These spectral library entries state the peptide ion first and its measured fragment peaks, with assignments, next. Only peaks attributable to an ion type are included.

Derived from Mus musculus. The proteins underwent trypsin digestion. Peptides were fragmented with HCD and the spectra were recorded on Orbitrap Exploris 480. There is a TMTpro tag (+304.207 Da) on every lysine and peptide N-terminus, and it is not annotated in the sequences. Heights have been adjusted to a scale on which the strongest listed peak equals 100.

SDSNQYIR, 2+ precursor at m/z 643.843
<peaks>
(136.077, 40) <imm(Y)>
(158.094, 9) <y1-NH3>
(175.120, 79) <y1>
(271.179, 11) <y2-NH3>
(288.206, 9) <y2>
(305.217, 8) <cleaved tag>
(392.251, 10) <b1>
(434.244, 7) <y3-NH3>
(451.270, 9) <y3>
(493.209, 7) <int. SNQY>
(507.278, 26) <b2>
(579.330, 7) <y4>
(594.311, 14) <b3>
(676.347, 7) <y5-NH3>
(693.372, 9) <y5>
(708.355, 23) <b4>
(780.406, 100) <y6>
(808.420, 9) <a5>
(836.414, 37) <b5>
(895.435, 5) <y7>
(971.483, 5) <a6>
(999.482, 18) <b6>
</peaks>
Confidence: 99%

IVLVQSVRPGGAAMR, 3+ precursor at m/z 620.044
<peaks>
(158.094, 20) <y1-NH3>
(175.121, 100) <y1>
(305.217, 46) <cleaved tag>
(390.307, 13) <a1>
(418.304, 22) <b1>
(501.274, 11) <y10++>
(517.371, 33) <b2>
(630.456, 45) <b3>
(659.335, 82) <y7>
(671.382, 12) <y13++>
(720.916, 19) <y14++>
(721.417, 19) <y14++ isotope>
(729.526, 17) <b4>
(741.469, 11) <b12++>
(776.987, 11) <b13++>
(777.490, 12) <b13++ isotope>
(798.411, 24) <y8-NH3>
(984.511, 42) <y10-NH3>
(1112.576, 27) <y11-NH3>
(1211.644, 22) <y12-NH3>
(1324.724, 15) <y13-NH3>
(1325.730, 24) <y13-NH3 isotope>
(1423.800, 14) <y14-NH3>
</peaks>
Confidence: 99%

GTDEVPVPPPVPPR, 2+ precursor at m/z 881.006
<peaks>
(158.094, 5) <y1-NH3>
(175.121, 34) <y1>
(195.115, 8) <int. PP>
(255.147, 10) <y2-NH3>
(294.184, 7) <int. PVP>
(305.216, 15) <cleaved tag>
(352.201, 40) <y3-NH3>
(362.239, 12) <b1>
(369.228, 38) <y3>
(391.237, 37) <int. PVPP>
(463.287, 9) <b2>
(565.351, 7) <y5>
(578.316, 48) <b3>
(645.376, 10) <y6-NH3>
(662.403, 21) <y6>
(679.365, 14) <a4>
(707.360, 74) <b4>
(742.431, 35) <y7-NH3>
(759.458, 98) <y7>
(778.434, 18) <a5>
(806.428, 85) <b5>
(858.528, 6) <y8>
(903.483, 15) <b6>
(955.581, 100) <y9>
(974.556, 13) <a7>
(1002.551, 68) <b7>
(1054.650, 36) <y10>
(1165.684, 12) <y11-H2O>
(1183.694, 65) <y11>
(1298.720, 12) <y12>
(1399.774, 9) <y13>
</peaks>
Confidence: 99%

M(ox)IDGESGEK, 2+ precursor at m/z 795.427
<peaks>
(305.216, 13) <cleaved tag>
(451.324, 24) <y1>
(452.254, 14) <b1>
(501.340, 5) <b2-CH4SO>
(565.339, 5) <b2>
(580.369, 6) <y2>
(616.368, 32) <b3-CH4SO>
(637.390, 11) <y3>
(680.369, 10) <b3>
(724.422, 21) <y4>
(763.429, 100) <precursor-CH4SO++>
(802.433, 13) <b5-CH4SO>
(835.458, 5) <y5-H2O>
(853.471, 4) <y5>
(866.434, 3) <b5>
(889.469, 3) <b6-CH4SO>
(910.490, 33) <y6>
(1025.515, 19) <y7>
(1075.533, 7) <b8-CH4SO>
(1138.603, 10) <y8>
</peaks>
Confidence: 99%

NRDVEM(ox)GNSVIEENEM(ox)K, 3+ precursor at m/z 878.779
<peaks>
(305.216, 33) <cleaved tag>
(345.700, 21) <b3++>
(451.324, 100) <y1>
(459.756, 22) <b5++>
(534.362, 80) <y2-CH4SO>
(598.361, 37) <y2>
(618.808, 29) <b8++>
(653.319, 31) <b9-H2O++>
(662.323, 67) <b9++>
(663.406, 38) <y3-CH4SO>
(690.392, 25) <b3>
(702.854, 18) <b10-H2O++>
(711.859, 50) <b10++>
(712.360, 64) <b10++ isotope>
(727.405, 26) <y3>
(768.402, 25) <b11++>
(768.902, 29) <b11++ isotope>
(777.450, 55) <y4-CH4SO>
(841.450, 30) <y4>
(901.480, 17) <b5-NH3>
(906.495, 41) <y5-CH4SO>
(918.506, 28) <b5>
(1035.538, 56) <y6-CH4SO>
(1099.538, 23) <y6>
(1148.624, 31) <y7-CH4SO>
(1259.639, 19) <b9-CH4SO>
(1358.711, 20) <b10-CH4SO>
(1359.714, 23) <b10-CH4SO isotope>
</peaks>
Confidence: 99%

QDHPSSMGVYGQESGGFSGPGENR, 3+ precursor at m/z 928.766
<peaks>
(136.077, 14) <imm(Y)>
(175.120, 15) <y1>
(254.116, 8) <int. PSS-H2O>
(272.127, 8) <int. PSS>
(272.138, 6) <y2-NH3>
(289.164, 17) <y2>
(343.186, 32) <b3++>
(349.154, 6) <int. YGQ>
(426.224, 8) <b5-H2O++>
(433.277, 6) <b1>
(435.229, 23) <b5++>
(460.190, 8) <int. PSSMG>
(469.741, 26) <b6-H2O++>
(478.746, 24) <b6++>
(535.261, 15) <b7-H2O++>
(544.266, 12) <b7++>
(548.305, 58) <b2>
(555.257, 7) <y5-NH3>
(559.260, 7) <int. PSSMGV>
(563.772, 23) <b8-H2O++>
(572.283, 21) <y5>
(572.778, 100) <b8++>
(613.308, 6) <b9-H2O++>
(622.312, 34) <b9++>
(629.305, 25) <y6>
(657.370, 29) <a3>
(685.365, 93) <b3>
(703.845, 9) <b10++>
(716.338, 23) <y7>
(863.409, 10) <y8>
(920.431, 14) <y9>
(977.453, 28) <y10>
(1064.485, 54) <y11>
(1144.547, 10) <b8>
(1175.519, 8) <y12-H2O>
(1193.528, 29) <y12>
(1215.619, 8) <a9>
(1243.616, 11) <b9>
(1304.564, 8) <y13-NH3>
(1321.589, 11) <y13>
(1361.588, 11) <y14-NH3>
(1378.609, 54) <y14>
(1541.675, 36) <y15>
(1697.768, 15) <y17>
</peaks>
Confidence: 99%